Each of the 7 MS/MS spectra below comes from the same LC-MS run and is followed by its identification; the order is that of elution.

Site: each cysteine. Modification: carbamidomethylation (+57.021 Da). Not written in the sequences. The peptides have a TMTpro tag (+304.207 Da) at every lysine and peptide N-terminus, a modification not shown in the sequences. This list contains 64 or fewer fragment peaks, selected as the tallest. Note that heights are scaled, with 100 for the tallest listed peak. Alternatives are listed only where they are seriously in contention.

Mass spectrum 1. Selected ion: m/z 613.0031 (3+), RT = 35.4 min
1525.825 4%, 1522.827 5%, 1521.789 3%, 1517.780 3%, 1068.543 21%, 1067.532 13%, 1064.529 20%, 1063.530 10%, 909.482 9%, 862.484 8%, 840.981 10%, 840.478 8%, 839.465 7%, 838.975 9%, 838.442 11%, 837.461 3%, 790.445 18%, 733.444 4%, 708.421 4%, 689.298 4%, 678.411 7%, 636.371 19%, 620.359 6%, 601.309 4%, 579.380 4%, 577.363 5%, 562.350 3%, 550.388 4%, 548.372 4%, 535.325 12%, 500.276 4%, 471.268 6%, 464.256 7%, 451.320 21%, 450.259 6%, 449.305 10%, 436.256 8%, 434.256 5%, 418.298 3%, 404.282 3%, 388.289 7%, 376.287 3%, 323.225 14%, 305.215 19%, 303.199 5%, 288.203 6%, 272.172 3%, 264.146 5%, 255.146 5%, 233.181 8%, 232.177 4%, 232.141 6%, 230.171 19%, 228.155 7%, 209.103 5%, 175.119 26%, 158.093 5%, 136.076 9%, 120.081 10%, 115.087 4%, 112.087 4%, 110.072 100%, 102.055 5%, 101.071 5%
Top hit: EVSLEHEEQK with an M+1 precursor (0.90)
Calculated mass: 1834.9922 Da
Organism: Homo sapiens
Order not shown by the fragments: V2-S3
Identified fragments: 101.071 = imm Q; 102.055 = imm E; 110.072 = imm H; 305.215 = intact tag; 434.256 = b1; 451.320 = y1; 500.276 = b6²⁺; 562.350 = y2-NH3; 579.380 = y2; 620.359 = b3; 708.421 = y3; 733.444 = b4; 837.461 = y4; 862.484 = b5

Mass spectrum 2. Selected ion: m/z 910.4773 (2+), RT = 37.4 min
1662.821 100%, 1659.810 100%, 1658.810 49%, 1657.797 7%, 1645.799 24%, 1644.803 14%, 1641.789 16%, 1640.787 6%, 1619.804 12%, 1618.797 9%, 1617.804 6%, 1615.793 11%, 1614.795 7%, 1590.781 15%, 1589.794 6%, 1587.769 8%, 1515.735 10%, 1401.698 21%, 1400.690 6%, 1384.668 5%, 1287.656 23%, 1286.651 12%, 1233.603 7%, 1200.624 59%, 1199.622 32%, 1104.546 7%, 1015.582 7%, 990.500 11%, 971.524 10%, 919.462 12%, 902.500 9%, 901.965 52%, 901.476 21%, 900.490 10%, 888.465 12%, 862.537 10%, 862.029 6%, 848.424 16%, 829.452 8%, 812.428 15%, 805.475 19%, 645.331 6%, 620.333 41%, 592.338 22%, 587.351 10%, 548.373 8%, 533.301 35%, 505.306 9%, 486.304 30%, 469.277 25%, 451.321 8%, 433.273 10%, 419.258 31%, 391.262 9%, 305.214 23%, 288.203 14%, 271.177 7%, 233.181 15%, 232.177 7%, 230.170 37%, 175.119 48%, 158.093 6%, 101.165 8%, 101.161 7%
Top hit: NNSPMAANQTPTLR with an M+1 precursor (0.99)
Calculated mass: 1817.9379 Da
Organism: Homo sapiens
Order not shown by the fragments: P4-M5, P11-T12
Identified fragments: 158.093 = y1-NH3; 175.119 = y1; 271.177 = y2-NH3; 288.203 = y2; 305.214 = intact tag; 391.262 = a1; 419.258 = b1; 469.277 = y4-NH3; 486.304 = y4; 505.306 = a2; 533.301 = b2; 587.351 = y5; 592.338 = a3; 620.333 = b3; 812.428 = y7-NH3; 829.452 = y7; 848.424 = b5; 900.490 = y8; 919.462 = b6; 971.524 = y9; 990.500 = b7; 1104.546 = b8; 1199.622 = y11; 1200.624 = y11+i; 1286.651 = y12; 1287.656 = y12+i; 1400.690 = y13; 1401.698 = y13+i

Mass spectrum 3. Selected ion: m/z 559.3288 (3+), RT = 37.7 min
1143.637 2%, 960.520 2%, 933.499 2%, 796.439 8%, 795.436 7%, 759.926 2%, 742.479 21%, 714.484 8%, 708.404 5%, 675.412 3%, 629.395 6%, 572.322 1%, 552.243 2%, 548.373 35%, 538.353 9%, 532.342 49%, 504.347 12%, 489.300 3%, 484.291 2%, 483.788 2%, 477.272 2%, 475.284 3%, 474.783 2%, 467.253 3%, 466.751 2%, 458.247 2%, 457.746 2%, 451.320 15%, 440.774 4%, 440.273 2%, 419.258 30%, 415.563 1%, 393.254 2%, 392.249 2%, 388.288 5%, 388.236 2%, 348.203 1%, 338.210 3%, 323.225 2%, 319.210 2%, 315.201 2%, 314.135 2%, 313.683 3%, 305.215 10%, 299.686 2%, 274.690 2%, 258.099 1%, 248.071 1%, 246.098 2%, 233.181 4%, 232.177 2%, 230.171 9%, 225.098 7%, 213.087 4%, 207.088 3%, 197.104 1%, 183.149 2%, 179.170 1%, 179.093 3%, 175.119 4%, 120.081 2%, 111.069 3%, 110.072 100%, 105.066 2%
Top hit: NIPIHSCPK with an M+2 precursor (0.99)
Calculated mass: 1672.9580 Da
Organism: Homo sapiens
Order not shown by the fragments: none
Identified fragments: 110.072 = imm H; 197.104 = int(HS-CO); 207.088 = int(HS-H2O); 225.098 = int(HS); 248.071 = int(SC); 274.690 = y2²⁺; 305.215 = intact tag; 348.203 = int(PIH); 419.258 = b1; 440.273 = b5²⁺; 440.774 = b5²⁺+i; 451.320 = y1; 457.746 = y5-H2O²⁺; 458.247 = y5-H2O²⁺+i; 466.751 = y5²⁺; 467.253 = y5²⁺+i; 474.783 = b6-H2O²⁺; 475.284 = b6-H2O²⁺+i; 483.788 = b6²⁺; 484.291 = b6²⁺+i; 504.347 = a2; 532.342 = b2; 548.373 = y2; 629.395 = b3; 708.404 = y3; 714.484 = a4; 742.479 = b4; 795.436 = y4; 796.439 = y4+i

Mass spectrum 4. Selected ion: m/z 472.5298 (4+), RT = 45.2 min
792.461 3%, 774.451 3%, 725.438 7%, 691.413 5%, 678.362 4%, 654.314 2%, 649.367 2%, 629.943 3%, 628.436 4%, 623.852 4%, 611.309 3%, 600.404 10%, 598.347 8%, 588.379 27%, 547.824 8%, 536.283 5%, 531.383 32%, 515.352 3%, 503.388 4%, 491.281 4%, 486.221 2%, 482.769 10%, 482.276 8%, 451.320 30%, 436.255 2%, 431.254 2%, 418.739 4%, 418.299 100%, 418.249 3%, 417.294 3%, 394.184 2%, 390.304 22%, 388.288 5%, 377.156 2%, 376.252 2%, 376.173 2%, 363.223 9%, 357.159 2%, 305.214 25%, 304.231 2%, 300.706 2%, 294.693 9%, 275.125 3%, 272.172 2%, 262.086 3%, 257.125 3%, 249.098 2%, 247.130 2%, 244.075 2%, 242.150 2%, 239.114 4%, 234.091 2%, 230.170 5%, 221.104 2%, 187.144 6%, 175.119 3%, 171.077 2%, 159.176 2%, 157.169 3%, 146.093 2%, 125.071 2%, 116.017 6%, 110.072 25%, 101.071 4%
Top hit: LICTIQQHHK with an M+1 precursor (0.99)
Calculated mass: 1885.0853 Da
Organism: Homo sapiens
Order not shown by the fragments: none
Identified fragments: 101.071 = imm Q; 110.072 = imm H; 234.091 = int(CT-CO); 242.150 = int(IQ); 244.075 = int(CT-H2O); 247.130 = int(HH-CO); 257.125 = int(QQ); 262.086 = int(CT); 275.125 = int(HH); 294.693 = y2²⁺; 305.214 = intact tag; 363.223 = y3²⁺; 390.304 = a1; 394.184 = int(QQH); 418.299 = b1; 418.739 = y4-NH3²⁺; 451.320 = y1; 482.769 = y5-NH3²⁺; 491.281 = y5²⁺; 503.388 = a2; 531.383 = b2; 547.824 = y6²⁺; 588.379 = y2; 598.347 = y7²⁺; 678.362 = y8²⁺; 691.413 = b3; 725.438 = y3; 774.451 = b4-H2O; 792.461 = b4

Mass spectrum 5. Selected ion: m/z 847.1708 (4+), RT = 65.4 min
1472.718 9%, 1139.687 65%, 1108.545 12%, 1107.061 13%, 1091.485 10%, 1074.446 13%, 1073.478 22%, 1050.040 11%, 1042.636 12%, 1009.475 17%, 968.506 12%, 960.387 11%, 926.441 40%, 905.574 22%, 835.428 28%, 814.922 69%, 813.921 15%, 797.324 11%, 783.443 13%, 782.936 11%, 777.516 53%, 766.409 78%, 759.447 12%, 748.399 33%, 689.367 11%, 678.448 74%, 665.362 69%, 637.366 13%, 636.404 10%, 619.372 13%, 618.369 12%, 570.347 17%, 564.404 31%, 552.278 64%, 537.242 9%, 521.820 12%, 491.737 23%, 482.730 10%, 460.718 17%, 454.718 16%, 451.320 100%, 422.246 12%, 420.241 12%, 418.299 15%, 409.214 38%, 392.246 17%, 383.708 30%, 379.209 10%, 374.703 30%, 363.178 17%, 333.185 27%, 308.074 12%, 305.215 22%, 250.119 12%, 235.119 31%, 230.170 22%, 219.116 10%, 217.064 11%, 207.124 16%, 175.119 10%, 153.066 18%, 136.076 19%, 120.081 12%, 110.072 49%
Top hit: SCLTCM(+15.99)VNYCEEHLQPHQVNIK with an M+1 precursor (0.99)
Calculated mass: 3383.6380 Da
Organism: Homo sapiens
Order not shown by the fragments: C10-E12, H13-Q15
Identified fragments: 110.072 = imm H; 136.076 = imm Y; 207.124 = int(PH-CO); 235.119 = int(PH); 305.215 = intact tag; 308.074 = int(CM(+15.99)); 363.178 = int(QPH); 379.209 = int(HLQ); 392.246 = b1; 451.320 = y1; 521.820 = y6²⁺; 552.278 = b2; 564.404 = y2; 570.347 = y7²⁺; 637.366 = a3; 665.362 = b3; 678.448 = y3; 748.399 = b4-H2O; 759.447 = y10²⁺; 766.409 = b4; 777.516 = y4; 905.574 = y5; 926.441 = b5; 968.506 = y13²⁺; 1009.475 = b6-CH4SO; 1042.636 = y6; 1050.040 = y14²⁺; 1073.478 = b6; 1107.061 = y15²⁺; 1108.545 = b7-CH4SO; 1139.687 = y7

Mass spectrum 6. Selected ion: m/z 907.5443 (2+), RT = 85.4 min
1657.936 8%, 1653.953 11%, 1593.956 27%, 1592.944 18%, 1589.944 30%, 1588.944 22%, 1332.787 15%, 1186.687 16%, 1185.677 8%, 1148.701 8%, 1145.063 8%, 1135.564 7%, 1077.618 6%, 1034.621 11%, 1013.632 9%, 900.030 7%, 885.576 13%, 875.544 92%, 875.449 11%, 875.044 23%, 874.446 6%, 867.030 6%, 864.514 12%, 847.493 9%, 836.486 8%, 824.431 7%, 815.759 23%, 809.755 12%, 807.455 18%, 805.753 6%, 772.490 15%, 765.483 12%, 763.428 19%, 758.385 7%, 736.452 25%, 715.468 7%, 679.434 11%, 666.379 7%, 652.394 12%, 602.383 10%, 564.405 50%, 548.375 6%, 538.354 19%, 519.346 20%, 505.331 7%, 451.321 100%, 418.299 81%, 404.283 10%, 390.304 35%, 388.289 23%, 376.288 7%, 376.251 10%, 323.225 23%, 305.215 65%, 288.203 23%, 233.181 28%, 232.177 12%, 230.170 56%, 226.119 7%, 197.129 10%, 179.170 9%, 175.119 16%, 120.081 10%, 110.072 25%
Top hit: ITM(+15.99)LGIQGDLK with an M+1 precursor (0.99)
Calculated mass: 1812.0676 Da
Organism: Homo sapiens
Order not shown by the fragments: none
Identified fragments: 305.215 = intact tag; 390.304 = a1; 418.299 = b1; 451.321 = y1; 519.346 = b2; 564.405 = y2; 602.383 = b3-CH4SO; 666.379 = b3; 679.434 = y3; 715.468 = b4-CH4SO; 736.452 = y4; 772.490 = b5-CH4SO; 836.486 = b5; 847.493 = y5-NH3; 864.514 = y5; 875.044 = prec-CH4SO²⁺; 875.544 = prec-CH4SO²⁺+i; 885.576 = b6-CH4SO; 1013.632 = b7-CH4SO; 1034.621 = y7; 1077.618 = b7; 1185.677 = b9-CH4SO; 1186.687 = b9-CH4SO+i

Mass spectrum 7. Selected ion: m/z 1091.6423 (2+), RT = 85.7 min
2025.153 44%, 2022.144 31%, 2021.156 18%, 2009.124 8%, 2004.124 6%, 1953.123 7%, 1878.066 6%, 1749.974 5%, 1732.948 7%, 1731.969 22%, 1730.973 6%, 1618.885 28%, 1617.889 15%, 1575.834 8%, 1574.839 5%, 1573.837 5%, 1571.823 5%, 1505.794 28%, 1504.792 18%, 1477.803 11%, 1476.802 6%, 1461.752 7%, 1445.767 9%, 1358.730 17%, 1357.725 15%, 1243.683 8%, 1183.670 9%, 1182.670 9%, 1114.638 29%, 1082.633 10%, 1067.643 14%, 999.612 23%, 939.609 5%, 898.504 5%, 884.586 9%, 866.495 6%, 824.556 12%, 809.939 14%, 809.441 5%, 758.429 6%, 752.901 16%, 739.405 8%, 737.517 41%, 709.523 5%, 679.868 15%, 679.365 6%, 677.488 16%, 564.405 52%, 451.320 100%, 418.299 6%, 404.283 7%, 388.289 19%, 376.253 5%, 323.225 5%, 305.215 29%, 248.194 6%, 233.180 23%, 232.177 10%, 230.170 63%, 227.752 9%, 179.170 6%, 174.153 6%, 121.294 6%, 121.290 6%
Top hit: KFDDENFILK with an M+1 precursor (0.99)
Calculated mass: 2180.2663 Da
Organism: Homo sapiens
Order not shown by the fragments: none
Identified fragments: 305.215 = intact tag; 451.320 = y1; 564.405 = y2; 677.488 = y3; 679.365 = b6²⁺; 679.868 = b6²⁺+i; 709.523 = a1; 737.517 = b1; 752.901 = b7²⁺; 809.441 = b8²⁺; 809.939 = b8²⁺+i; 824.556 = y4; 884.586 = b2; 999.612 = b3; 1067.643 = y6; 1082.633 = prec-NH3²⁺; 1114.638 = b4; 1182.670 = y7; 1183.670 = y7+i; 1243.683 = b5; 1357.725 = b6; 1358.730 = b6+i; 1476.802 = a7; 1477.803 = a7+i; 1504.792 = b7; 1505.794 = b7+i; 1617.889 = b8; 1618.885 = b8+i; 1730.973 = b9; 1731.969 = b9+i

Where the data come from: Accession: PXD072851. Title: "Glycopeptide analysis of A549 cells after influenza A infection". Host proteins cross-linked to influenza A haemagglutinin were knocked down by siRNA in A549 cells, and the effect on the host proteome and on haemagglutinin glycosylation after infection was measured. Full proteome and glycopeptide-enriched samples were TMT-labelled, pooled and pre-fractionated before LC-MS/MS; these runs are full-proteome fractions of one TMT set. Sample conditions: organism: Homo sapiens; influenza A virus; strain: A549; material: cells; fraction: F14. The digest was prepared with trypsin. Fragmentation was carried out by HCD.